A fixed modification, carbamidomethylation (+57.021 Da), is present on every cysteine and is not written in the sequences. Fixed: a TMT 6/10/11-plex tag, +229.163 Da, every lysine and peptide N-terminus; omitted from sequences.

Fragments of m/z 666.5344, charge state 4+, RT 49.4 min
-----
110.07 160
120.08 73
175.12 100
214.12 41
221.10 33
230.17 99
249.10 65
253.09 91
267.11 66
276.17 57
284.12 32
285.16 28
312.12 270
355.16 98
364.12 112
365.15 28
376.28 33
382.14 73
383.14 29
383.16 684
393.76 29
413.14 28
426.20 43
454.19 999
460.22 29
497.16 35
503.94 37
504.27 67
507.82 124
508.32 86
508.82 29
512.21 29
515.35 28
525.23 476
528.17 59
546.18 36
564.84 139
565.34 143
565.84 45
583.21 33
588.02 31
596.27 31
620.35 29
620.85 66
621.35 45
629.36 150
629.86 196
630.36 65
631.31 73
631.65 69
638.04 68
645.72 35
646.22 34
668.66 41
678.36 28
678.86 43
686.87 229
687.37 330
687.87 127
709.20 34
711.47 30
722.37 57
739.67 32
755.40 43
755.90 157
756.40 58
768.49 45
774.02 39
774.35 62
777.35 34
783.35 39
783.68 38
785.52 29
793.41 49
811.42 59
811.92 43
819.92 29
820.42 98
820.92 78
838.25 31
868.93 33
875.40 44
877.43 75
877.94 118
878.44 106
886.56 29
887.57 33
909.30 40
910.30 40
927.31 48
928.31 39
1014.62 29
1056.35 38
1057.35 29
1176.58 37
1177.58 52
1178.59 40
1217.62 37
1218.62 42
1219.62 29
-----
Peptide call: unidentified

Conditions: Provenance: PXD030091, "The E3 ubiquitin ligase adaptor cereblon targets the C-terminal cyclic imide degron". Organisms in this study: Homo sapiens and Bos taurus. Sample details: strain: MM.1S; material: cells. Enzymatic digestion was performed using trypsin. Instrument and fragmentation method: Orbitrap Fusion Lumos, HCD. The fragment scans are low resolution (about ±0.5 m/z).